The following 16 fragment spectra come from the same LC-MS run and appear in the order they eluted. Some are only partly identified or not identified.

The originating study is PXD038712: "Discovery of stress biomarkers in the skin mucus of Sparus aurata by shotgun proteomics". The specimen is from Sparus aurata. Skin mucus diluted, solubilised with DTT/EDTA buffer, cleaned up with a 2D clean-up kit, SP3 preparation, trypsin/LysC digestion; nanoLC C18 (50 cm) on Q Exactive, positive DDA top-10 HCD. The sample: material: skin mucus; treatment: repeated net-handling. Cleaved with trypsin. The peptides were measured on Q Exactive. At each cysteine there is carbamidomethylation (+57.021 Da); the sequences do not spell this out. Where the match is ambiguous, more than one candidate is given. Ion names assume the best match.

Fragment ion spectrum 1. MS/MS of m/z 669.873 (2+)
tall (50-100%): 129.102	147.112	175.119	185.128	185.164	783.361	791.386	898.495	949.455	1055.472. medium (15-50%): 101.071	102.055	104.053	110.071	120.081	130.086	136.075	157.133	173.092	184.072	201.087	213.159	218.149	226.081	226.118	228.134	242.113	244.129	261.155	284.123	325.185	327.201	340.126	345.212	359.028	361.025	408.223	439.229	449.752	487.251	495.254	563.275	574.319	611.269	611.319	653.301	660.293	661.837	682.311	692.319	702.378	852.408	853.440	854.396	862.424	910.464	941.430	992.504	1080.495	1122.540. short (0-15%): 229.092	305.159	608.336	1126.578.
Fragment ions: y(1) = 147.112, y(2) = 218.149, y(5) = 574.319, y(6) = 702.378, y(8) = 898.495, y(8)(2+) = 449.752, y(10) = 1126.578, b(2) = 213.159, b(3) = 327.201, y(1)-18 = 129.102, y(1)-17 = 130.086, a(2) = 185.164, Imm-Q = 101.071, Imm-E = 102.055
Best match: VLNNPVQVQEAK (99%)
Share of listed intensity explained: 28%
Source protein: non-specific serine/threonine protein kinase (VRK2, A0A671W430)
Order taken from the database: V1-L2, P5-V6, V8-E10
Further peaks fit a co-eluting peptide: QNNEDELSFNK (2+), giving y(2) = 261.155, y(3) = 408.223, y(4) = 495.254, y(5) = 608.336, y(7) = 852.408

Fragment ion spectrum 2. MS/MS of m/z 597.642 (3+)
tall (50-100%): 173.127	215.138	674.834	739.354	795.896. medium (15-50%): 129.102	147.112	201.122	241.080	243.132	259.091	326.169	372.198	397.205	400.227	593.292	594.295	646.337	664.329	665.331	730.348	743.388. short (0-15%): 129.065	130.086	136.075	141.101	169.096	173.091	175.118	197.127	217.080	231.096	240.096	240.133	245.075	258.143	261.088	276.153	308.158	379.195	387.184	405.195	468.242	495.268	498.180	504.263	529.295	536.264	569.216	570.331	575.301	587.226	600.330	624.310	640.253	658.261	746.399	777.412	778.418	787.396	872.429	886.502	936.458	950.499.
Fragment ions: y(1) = 147.112, y(6) = 536.264, y(8) = 746.399, y(10)(2+) = 495.268, y(12)(2+) = 624.310, y(13)(2+) = 674.834, y(14)(2+) = 739.354, y(15)(2+) = 795.896, b(2) = 201.122, y(1)-18 = 129.102, y(1)-17 = 130.086, y(14)-18(2+) = 730.348, a(2) = 173.127
Best match: SLLETEESRPISTGGSK (99%)
Share of listed intensity explained: 38%
Order taken from the database: S1-L2, S8-R9, P10-I11, S12-S16
Further peaks fit a co-eluting peptide: EEEQAAMEEPAAVEEK (3+), giving b(2) = 259.091, y(2) = 276.153, y(3) = 405.195, y(4) = 504.263, y(5) = 575.301, b(5) = 587.226, y(6) = 646.337, b(6) = 658.261, y(7) = 743.388, y(8) = 872.429

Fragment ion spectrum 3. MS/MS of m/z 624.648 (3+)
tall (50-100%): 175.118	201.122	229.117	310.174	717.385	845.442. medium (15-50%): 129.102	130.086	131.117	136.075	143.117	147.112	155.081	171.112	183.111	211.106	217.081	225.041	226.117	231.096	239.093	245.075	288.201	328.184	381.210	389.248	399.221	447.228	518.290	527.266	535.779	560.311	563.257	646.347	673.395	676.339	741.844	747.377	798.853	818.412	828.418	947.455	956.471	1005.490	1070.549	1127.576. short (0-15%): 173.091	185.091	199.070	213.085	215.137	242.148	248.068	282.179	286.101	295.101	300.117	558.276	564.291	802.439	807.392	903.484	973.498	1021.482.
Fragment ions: y(1) = 175.118, y(2) = 288.201, y(3) = 389.248, y(4) = 518.290, y(5) = 646.347, y(6) = 717.385, y(7) = 845.442, y(8) = 973.498, y(9) = 1070.549, y(9)(2+) = 535.779, y(10) = 1127.576, y(10)(2+) = 564.291, b(2) = 229.117, b(3) = 328.184, b(4) = 399.221, y(7)-17 = 828.418, y(8)-17 = 956.471, y(9)-17(2+) = 527.266, b(2)-18 = 211.106, b(3)-18 = 310.174, b(4)-18 = 381.210, a(2) = 201.122, int(VA-28) = 143.117, int(GP) = 155.081, int(VA) = 171.112, int(ET-18) = 213.085, int(TI) = 215.137, int(PQ) = 226.117, int(ET) = 231.096, int(SC) = 248.068
Best match: EVVAVSCGPQQAQETIR (99%)
Share of listed intensity explained: 58%
Source protein: Electron transfer flavoprotein subunit beta (ETFB, A0A671Y1S7)
Order taken from the database: E1-V2, V5-C7

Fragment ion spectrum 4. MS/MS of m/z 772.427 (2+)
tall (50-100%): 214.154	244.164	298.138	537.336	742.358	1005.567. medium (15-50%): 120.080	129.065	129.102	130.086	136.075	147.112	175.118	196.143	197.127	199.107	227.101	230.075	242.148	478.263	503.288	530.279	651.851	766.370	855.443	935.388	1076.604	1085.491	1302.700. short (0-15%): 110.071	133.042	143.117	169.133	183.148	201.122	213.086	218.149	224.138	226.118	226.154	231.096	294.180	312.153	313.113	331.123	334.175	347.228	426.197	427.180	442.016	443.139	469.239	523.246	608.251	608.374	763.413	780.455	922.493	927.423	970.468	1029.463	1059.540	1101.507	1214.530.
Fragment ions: y(1) = 147.112, y(2) = 244.164, y(5) = 537.336, y(6) = 608.374, y(8) = 780.455, y(10) = 1005.567, y(10)(2+) = 503.288, y(11) = 1076.604, y(13) = 1302.700, y(13)(2+) = 651.851, b(2) = 242.148, y(1)-18 = 129.102, y(1)-17 = 130.086, y(2)-18 = 226.154, b(2)-18 = 224.138, a(2) = 214.154, prec-18(2+) = 763.413, int(PPV) = 294.180, int(PEA) = 298.138, int(EAPQ) = 426.197, int(PQTAA) = 469.239, int(PEAPQ) = 523.246
Best match: QIPEAPQTAAPPVPK (99%)
Share of listed intensity explained: 48%
Source protein: Family with sequence similarity 83 member G (FAM83G, A0A671V3V3)
Order taken from the database: Q1-I2, P3-E4, P6-Q7, T8-A9, P11-V13

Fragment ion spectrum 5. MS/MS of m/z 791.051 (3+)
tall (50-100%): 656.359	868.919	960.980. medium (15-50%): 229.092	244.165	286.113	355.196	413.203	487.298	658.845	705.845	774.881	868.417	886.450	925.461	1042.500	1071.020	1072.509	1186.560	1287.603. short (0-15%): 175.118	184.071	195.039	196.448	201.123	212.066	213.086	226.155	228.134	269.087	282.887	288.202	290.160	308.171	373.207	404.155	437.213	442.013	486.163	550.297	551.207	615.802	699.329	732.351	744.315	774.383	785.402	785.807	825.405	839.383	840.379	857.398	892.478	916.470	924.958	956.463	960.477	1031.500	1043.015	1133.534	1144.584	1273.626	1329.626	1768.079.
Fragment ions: y(2) = 244.165, y(3) = 373.207, y(6) = 656.359, y(7) = 785.402, y(8) = 886.450, y(10) = 1072.509, y(11) = 1186.560, y(12) = 1287.603, b(8) = 744.315, b(9) = 857.398, b(10) = 956.463, y(2)-18 = 226.155, y(3)-18 = 355.196, y(13)-18(2+) = 699.329, y(22)-18(2+) = 1133.534, b(9)-18 = 839.383, b(9)-17 = 840.379, int(EPSV) = 413.203
Best match: SASNGPTEIVQTNGETEPSVEPK (90%)
Share of listed intensity explained: 28%
Source protein: AP-1 complex subunit gamma (AP1G1, A0A671XXD9)
Order taken from the database: S1-E8, G14-E15, P18-V20, P22-K23

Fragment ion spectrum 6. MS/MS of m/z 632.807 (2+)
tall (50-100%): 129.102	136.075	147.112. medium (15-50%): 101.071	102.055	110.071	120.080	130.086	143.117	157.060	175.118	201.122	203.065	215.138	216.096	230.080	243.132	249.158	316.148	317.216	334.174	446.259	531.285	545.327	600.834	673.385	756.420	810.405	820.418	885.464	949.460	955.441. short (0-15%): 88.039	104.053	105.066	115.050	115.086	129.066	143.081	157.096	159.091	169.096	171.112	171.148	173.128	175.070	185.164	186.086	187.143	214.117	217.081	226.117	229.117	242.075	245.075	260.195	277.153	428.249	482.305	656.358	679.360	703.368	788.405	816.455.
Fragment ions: y(1) = 147.112, y(2) = 260.195, y(3) = 317.216, y(4) = 446.259, y(5) = 545.327, y(6) = 673.385, y(7) = 820.418, y(8) = 949.460, b(2) = 203.065, b(3) = 316.148, y(1)-18 = 129.102, y(1)-17 = 130.086, y(4)-18 = 428.249, y(6)-17 = 656.358, y(7)-64 = 756.420, y(8)-64 = 885.464, a(2) = 175.070, Imm-D = 88.039, Imm-Q = 101.071, Imm-E = 102.055, Imm-M = 104.053
Best match: SDLEM(ox)QVEGLK (99%)
Share of listed intensity explained: 44%
Source protein: Keratin 97 (LOC115578798, A0A671TRP5)
Order taken from the database: S1-D2

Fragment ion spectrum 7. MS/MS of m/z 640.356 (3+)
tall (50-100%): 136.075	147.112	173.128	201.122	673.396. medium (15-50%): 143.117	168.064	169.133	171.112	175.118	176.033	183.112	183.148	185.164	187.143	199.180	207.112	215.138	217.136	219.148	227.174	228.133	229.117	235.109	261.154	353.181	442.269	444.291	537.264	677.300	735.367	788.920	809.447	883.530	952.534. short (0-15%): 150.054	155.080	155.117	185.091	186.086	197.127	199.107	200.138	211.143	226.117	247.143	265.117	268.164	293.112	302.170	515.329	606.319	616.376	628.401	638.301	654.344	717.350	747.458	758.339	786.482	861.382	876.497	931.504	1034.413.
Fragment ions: y(1) = 175.118, y(4) = 444.291, y(5) = 515.329, y(6) = 616.376, y(7) = 673.396, y(8) = 786.482, y(9) = 883.530, y(9)(2+) = 442.269, y(17)(2+) = 809.447, b(2) = 201.122, b(3) = 302.170, b(7) = 654.344, b(2)-18 = 183.112, a(2) = 173.128, int(PIG) = 268.164, int(PPSA) = 353.181, int(PPSAPS) = 537.264
Best match: SLTPPSAPSPTPIGTAVIGR (99%)
Share of listed intensity explained: 35%
Source protein: Zyxin (zyx, A0A671WFN3)
Order taken from the database: S1-L2, P4-A7, P8-T11, V17-G19

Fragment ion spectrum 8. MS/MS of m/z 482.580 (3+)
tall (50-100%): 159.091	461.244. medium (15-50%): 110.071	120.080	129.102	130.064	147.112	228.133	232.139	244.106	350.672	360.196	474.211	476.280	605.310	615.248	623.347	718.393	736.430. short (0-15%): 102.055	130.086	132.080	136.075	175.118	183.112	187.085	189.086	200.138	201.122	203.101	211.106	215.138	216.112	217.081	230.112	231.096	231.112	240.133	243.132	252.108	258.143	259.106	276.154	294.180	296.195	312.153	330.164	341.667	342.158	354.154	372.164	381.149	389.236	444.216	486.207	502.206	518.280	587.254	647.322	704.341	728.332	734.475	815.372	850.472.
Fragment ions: y(1) = 147.112, y(2) = 276.154, y(3) = 389.236, y(4) = 518.280, y(5) = 605.310, y(6) = 718.393, b(3) = 372.164, b(4) = 486.207, b(5) = 615.248, b(6) = 728.332, y(1)-18 = 129.102, y(1)-17 = 130.086, y(2)-18 = 258.143, b(3)-18 = 354.154, a(5) = 587.254, int(LSE-18) = 312.153, int(LSE) = 330.164, int(HNE) = 381.149, Imm-E = 102.055, Imm-H = 110.071, Imm-F = 120.080
Best match: SFHNELLSELEK (99%)
Share of listed intensity explained: 32%
Source protein: BAR/IMD domain-containing adapter protein 2 (BAIAP2, A0A671Z0D5)
Order taken from the database: S1-H3

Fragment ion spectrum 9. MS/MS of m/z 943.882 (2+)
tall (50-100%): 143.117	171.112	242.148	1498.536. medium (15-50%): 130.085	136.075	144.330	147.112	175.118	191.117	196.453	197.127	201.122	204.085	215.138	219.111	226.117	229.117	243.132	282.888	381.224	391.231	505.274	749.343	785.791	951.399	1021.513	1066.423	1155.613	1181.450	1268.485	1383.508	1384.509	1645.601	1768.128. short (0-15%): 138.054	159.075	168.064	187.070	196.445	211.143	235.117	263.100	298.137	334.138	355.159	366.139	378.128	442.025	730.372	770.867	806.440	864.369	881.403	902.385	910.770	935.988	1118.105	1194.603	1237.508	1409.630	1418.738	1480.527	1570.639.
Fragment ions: y(1) = 147.112, y(3) = 391.231, y(4) = 505.274, y(6) = 749.343, y(7) = 864.369, y(8) = 951.399, y(9) = 1066.423, y(10) = 1181.450, y(11) = 1268.485, y(12) = 1383.508, y(13) = 1498.536, y(14) = 1645.601, b(2) = 171.112, b(3) = 242.148, y(1)-17 = 130.085, y(13)-18 = 1480.527, a(2) = 143.117, int(AF-28) = 191.117, int(AF) = 219.111, int(FD) = 263.100, int(AFD) = 334.138, int(FDD) = 378.128, y(12) isotope = 1384.509
Best match: GIAFDDSDDSDEDNPFK (99%)
Share of listed intensity explained: 52%
Source protein: Double-strand break repair protein (MRE11, A0A671WA93)
Order taken from the database: G1-I2, E12-D13, P15-F16

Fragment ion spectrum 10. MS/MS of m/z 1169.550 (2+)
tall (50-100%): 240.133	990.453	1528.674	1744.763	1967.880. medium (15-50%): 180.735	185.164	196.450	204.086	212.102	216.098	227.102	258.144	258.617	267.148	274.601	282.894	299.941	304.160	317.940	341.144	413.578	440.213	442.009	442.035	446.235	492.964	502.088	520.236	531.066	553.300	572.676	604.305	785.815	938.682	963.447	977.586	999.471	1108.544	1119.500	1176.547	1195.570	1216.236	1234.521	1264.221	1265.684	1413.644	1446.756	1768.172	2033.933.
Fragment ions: y(4) = 446.235, y(6) = 604.305, y(10) = 1108.544, y(11) = 1195.570, y(13) = 1413.644, y(14) = 1528.674, y(18) = 1967.880, b(3) = 258.144, b(3)-18 = 240.133, int(PNE) = 341.144, int(PNEV) = 440.213
Best match: ASVLPNEVDMSSPLMYGTPSSR (90%)
Share of listed intensity explained: 34%
Source protein: DNA replication licensing factor MCM4 (MCM4, A0A671UPS9)
Order taken from the database: A1-V3, P5-V8, M10-S11, P13-Y16, G17-T18, P19-R22
Further peaks fit a co-eluting peptide: FFQGDPDNALDEPEMLTDER (2+), giving y(2) = 304.160, y(4) = 520.236, y(8) = 990.453, y(9) = 1119.500, y(10) = 1234.521, y(15) = 1744.763

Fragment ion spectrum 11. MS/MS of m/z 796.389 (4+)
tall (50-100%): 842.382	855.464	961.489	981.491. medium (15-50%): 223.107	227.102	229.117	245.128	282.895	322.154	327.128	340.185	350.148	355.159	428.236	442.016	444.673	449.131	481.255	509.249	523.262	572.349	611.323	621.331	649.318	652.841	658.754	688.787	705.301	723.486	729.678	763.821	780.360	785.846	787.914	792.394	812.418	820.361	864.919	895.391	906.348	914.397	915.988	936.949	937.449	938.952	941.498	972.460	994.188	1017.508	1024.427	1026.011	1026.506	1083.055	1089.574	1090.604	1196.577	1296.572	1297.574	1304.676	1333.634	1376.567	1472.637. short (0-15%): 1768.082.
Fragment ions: y(5) = 611.323, y(8) = 981.491, y(10) = 1196.577, y(11) = 1333.634, y(13)(2+) = 792.394, y(16)(2+) = 961.489, y(17)(2+) = 1026.011, b(4) = 449.131, b(9) = 906.348, y(17)(2+) isotope = 1026.506
Best match: M(ox)DADLGGTEILEPLQHIHSQPCIPNQPR (90%)
Share of listed intensity explained: 19%
Source protein: von Willebrand factor A domain-containing protein 5A-like (LOC115566878, A0A671W736)
Order taken from the database: M1-D4, L5-E9, P13-Q15, H16-I17, S19-Q20, P21-I23, P24-R28

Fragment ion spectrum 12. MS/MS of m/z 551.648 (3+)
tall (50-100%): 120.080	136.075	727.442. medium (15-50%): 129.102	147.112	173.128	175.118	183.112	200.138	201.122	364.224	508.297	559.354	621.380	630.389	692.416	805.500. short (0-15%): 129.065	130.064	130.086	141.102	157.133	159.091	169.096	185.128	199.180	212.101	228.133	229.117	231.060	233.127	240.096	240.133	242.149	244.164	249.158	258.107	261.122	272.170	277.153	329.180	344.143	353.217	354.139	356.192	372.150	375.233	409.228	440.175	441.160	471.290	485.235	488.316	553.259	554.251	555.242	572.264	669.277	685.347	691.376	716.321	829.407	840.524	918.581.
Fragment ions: y(1) = 175.118, y(3) = 375.233, y(4) = 488.316, y(5) = 559.354, y(6) = 630.389, y(7) = 727.442, y(7)(2+) = 364.224, y(8) = 840.524, b(2) = 201.122, b(5) = 572.264, b(6) = 685.347, y(4)-17 = 471.290, b(2)-18 = 183.112, b(5)-18 = 554.251, b(5)-17 = 555.242, a(2) = 173.128, int(PAA) = 240.133, int(LPAA) = 353.217, int(EQN-18) = 354.139, int(QNI) = 356.192, int(EQN) = 372.150, int(IEQN) = 485.235
Best match: SIEQNIQLPAALLSR (99%)
Share of listed intensity explained: 41%
Source protein: DNA replication licensing factor MCM7 (MCM7, A0A671XX92)
Order taken from the database: S1-I2, E3-N5, L13-S14

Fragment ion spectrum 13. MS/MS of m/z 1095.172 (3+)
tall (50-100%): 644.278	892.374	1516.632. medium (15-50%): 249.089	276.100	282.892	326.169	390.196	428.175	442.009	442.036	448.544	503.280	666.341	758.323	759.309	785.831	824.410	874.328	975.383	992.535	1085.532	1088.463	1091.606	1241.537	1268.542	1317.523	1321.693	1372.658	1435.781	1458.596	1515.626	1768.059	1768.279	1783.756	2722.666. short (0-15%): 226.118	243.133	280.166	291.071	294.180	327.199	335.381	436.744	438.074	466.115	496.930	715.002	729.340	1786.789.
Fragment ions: y(2) = 294.180, y(9) = 992.535, y(10) = 1091.606, y(12) = 1321.693, b(2) = 249.089
Best match: M(ox)TAPTPEEMGHCDNVYLTEVGDTQVVVFK (50%); MTAPTPEEM(ox)GHCDNVYLTEVGDTQVVVFK (10%); something unlisted (40%)

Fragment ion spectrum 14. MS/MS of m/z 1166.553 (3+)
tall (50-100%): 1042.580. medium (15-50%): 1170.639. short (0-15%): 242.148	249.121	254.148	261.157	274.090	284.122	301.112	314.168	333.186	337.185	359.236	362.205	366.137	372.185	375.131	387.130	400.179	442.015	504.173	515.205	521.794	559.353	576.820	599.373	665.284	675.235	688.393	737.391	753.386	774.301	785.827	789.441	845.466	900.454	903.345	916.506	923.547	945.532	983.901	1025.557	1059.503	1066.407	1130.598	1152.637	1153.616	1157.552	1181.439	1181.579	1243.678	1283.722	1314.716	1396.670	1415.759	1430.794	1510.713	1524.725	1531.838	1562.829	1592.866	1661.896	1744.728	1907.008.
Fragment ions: y(3) = 359.236, y(5) = 559.353, y(6) = 688.393, y(7) = 789.441, y(9) = 945.532, y(10) = 1042.580, y(10)(2+) = 521.794, y(11) = 1170.639, y(12) = 1283.722, y(13) = 1430.794, y(14) = 1531.838, b(4) = 301.112, b(5) = 400.179, b(6) = 515.205, b(7) = 675.235, b(8) = 774.301, b(9) = 903.345, b(10) = 1066.407, b(11) = 1181.439, y(10)-17 = 1025.557, y(11)-18 = 1152.637, y(11)-17 = 1153.616, y(11)-18(2+) = 576.820, a(5) = 372.185, int(QI) = 242.148, int(TF) = 249.121, int(PGV) = 254.148, int(FL) = 261.157, int(ITF) = 362.205, int(VDC) = 375.131, int(EVDC) = 504.173
Best match: GGGEVDCVEYDNNTGTGQITFLQPGVTESLALR (99%)
Share of listed intensity explained: 67%
Source protein: N-myc-interactor-like (nmi, A0A671VCG4)
Order taken from the database: G1-E4, N12-I19, G25-V26, S29-L30, A31-R33

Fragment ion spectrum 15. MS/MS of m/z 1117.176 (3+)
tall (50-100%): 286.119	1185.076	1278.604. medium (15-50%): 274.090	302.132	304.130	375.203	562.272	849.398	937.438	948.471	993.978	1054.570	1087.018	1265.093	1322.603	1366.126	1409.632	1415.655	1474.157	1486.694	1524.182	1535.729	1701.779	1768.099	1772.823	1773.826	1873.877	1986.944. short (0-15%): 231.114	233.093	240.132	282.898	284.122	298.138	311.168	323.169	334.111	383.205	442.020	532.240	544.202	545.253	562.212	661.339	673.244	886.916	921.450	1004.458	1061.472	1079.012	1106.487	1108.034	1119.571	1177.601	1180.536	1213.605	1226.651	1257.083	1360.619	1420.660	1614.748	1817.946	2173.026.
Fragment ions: y(4) = 562.272, y(5) = 661.339, y(7) = 849.398, y(8) = 948.471, y(11) = 1278.604, y(12) = 1415.655, y(13) = 1486.694, y(14) = 1614.748, y(15) = 1701.779, y(16) = 1772.823, y(16)(2+) = 886.916, y(17) = 1873.877, y(17)(2+) = 937.438, y(18) = 1986.944, y(18)(2+) = 993.978, y(19) = 2173.026, y(19)(2+) = 1087.018, y(21)(2+) = 1185.076, y(22)(2+) = 1265.093, y(23)(2+) = 1322.603, y(24)(2+) = 1366.126, y(25)(2+) = 1409.632, y(26)(2+) = 1474.157, b(3) = 304.130, b(5) = 532.240, y(4)-17 = 545.253, b(3)-18 = 286.119, int(MV) = 231.114, int(TM) = 233.093, int(PVW) = 383.205, y(16) isotope = 1773.826
Best match: ATMVESSDCPVWLTASQAHCGIVGMVNCLR (99%)
Share of listed intensity explained: 67%
Source protein: Fatty acid synthase (FASN, A0A671VIP6)
Order taken from the database: A1-M3, P10-V11, C20-I22, G24-M25, N27-R30

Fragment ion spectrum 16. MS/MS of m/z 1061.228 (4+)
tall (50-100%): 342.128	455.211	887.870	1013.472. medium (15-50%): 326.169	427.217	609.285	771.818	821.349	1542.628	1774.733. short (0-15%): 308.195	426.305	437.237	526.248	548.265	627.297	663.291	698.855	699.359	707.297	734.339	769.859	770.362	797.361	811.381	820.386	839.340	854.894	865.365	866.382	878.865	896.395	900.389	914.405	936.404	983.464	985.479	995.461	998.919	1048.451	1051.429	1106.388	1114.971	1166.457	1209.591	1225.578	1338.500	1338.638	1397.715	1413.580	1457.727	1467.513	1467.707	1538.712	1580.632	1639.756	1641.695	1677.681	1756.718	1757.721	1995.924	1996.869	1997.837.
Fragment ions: y(7) = 865.365, y(8) = 936.404, y(9) = 1051.429, y(10) = 1166.457, y(12) = 1338.500, y(14) = 1580.632, y(15) = 1677.681, y(15)(2+) = 839.340, y(16) = 1774.733, y(16)(2+) = 887.870, y(20)(2+) = 1114.971, b(9) = 914.405, b(10) = 1013.472, b(12) = 1209.591, b(13) = 1338.638, b(15) = 1538.712, b(16) = 1639.756, y(16)-18 = 1756.718, y(16)-17 = 1757.721, y(16)-18(2+) = 878.865, b(9)-18 = 896.395, b(10)-18 = 995.461, b(20)-18 = 1995.924, b(38)-17(2+) = 1996.869, a(10) = 985.479, int(IPP) = 308.195, int(PVE) = 326.169, int(PDE) = 342.128, int(EIPP) = 437.237, int(PVEE) = 455.211, int(PVEEA) = 526.248, int(PPLEGD) = 609.285, int(PVEEAT) = 627.297
Best match: LGLGIDDDDVPVEEATSTSVPDEIPPLEGDDDASRMEEVD (90%)
Share of listed intensity explained: 69%
Order taken from the database: L1-D9, P11-V12, E14-A15, S17-V20, P21-I24, L27-E28, G29-D30, S34-D40